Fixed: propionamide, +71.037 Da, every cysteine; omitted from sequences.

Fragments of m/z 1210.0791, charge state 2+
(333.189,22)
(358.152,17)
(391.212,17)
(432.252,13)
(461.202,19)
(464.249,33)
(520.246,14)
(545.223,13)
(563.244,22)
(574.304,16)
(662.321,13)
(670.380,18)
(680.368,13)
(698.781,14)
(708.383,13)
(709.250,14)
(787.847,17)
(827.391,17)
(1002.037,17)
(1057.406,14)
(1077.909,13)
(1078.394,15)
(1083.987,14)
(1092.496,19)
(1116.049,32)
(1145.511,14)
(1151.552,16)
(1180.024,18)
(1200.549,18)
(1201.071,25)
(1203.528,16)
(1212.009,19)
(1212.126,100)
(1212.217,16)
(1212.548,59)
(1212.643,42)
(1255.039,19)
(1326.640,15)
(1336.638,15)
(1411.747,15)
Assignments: no assignments
Interpretation: unidentified
Measured neutral mass: 2418.144 Da

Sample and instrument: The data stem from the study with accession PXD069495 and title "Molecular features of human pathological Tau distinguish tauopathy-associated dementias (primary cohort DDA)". The biological source of the sample is Homo sapiens. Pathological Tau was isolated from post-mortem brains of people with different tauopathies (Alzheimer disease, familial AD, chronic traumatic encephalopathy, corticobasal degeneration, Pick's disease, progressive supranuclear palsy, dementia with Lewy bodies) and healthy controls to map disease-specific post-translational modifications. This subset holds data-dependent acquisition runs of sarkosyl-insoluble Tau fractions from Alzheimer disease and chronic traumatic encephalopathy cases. Conditions of this sample: material: cerebral cortex; clinical group: chronic traumatic encephalopathy; extract: sarkosyl-insoluble fraction. Protease for the digest: trypsin. Mass spectrometer used: timsTOF Pro.